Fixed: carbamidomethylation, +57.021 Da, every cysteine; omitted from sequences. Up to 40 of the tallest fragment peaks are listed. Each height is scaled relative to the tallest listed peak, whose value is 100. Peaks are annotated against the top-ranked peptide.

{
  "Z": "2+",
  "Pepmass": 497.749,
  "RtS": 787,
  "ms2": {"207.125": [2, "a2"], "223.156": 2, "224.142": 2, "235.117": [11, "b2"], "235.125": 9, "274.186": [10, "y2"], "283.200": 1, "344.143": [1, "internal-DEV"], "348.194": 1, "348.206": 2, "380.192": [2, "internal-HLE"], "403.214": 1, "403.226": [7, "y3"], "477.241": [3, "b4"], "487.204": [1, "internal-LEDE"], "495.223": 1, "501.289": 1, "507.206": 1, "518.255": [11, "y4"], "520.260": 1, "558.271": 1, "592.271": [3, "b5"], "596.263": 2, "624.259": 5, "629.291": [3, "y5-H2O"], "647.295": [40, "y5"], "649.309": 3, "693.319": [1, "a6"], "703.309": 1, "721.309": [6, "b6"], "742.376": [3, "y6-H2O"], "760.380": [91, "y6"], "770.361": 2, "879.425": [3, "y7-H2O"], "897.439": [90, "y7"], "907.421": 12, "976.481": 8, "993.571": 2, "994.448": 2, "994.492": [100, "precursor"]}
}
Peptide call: PHLEDEVR 99%
Monoisotopic mass: 993.4880 Da; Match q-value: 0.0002; Protein match: 2-alkenal reductase (Amuc_0669, B2UPX1); Protein positions: 150-157; Protein's organism: Akkermansia muciniphila; Observed mass: 993.483 Da; Termini: one end was not made by the enzyme

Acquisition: Origin (species): Akkermansia muciniphila ATCC BAA-835. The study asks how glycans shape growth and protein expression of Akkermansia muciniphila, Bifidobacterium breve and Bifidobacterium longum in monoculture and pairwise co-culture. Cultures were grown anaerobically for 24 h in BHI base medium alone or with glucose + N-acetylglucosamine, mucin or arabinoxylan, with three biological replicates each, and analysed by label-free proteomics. Experimental condition: strain: ATCC BAA-835; treatment: monoculture; medium: BHI base medium; material: cell pellet; time: 24 h. Proteolysis was carried out with trypsin. Mass spectrometer used: timsTOF Pro.